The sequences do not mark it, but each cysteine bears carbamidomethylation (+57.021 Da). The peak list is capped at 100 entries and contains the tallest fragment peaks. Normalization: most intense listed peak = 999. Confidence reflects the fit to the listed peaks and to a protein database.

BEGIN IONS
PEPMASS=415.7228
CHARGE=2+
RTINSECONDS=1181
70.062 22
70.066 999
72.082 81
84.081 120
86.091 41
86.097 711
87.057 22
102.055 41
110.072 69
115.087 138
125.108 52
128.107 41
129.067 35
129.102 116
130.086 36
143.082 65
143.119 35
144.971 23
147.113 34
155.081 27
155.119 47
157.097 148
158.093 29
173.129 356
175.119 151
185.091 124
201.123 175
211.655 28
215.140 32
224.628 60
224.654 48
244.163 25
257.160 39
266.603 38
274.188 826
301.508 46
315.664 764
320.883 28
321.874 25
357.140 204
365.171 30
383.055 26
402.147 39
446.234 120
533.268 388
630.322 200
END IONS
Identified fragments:
| m/z | ion |
|---|---|
| 70.066 | imm. P |
| 72.082 | imm. V |
| 86.097 | imm. L/I |
| 157.097 | int. SP-CO |
| 158.093 | y1-NH3 |
| 173.129 | a2 |
| 175.119 | y1 |
| 185.091 | int. SP |
| 201.123 | b2 |
| 257.160 | y2-NH3 |
| 274.188 | y2 |
| 315.664 | y6^2 |
| 357.140 | int. PSGD |
| 446.234 | y4 |
| 533.268 | y5 |
| 630.322 | y6 |
Interpretation: LSPSGDVR
Certainty: 0.99
Theoretical neutral mass: 829.4294 Da
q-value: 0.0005

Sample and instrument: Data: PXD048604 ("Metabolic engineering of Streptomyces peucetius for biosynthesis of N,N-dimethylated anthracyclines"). Material from Streptomyces peucetius subsp. caesius was analysed. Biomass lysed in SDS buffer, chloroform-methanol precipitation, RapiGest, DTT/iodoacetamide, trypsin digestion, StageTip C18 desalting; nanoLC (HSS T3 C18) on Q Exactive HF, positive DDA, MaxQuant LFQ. Proteins were proteolysed with trypsin. Instrument used: Q Exactive HF. Fragmentation used: HCD.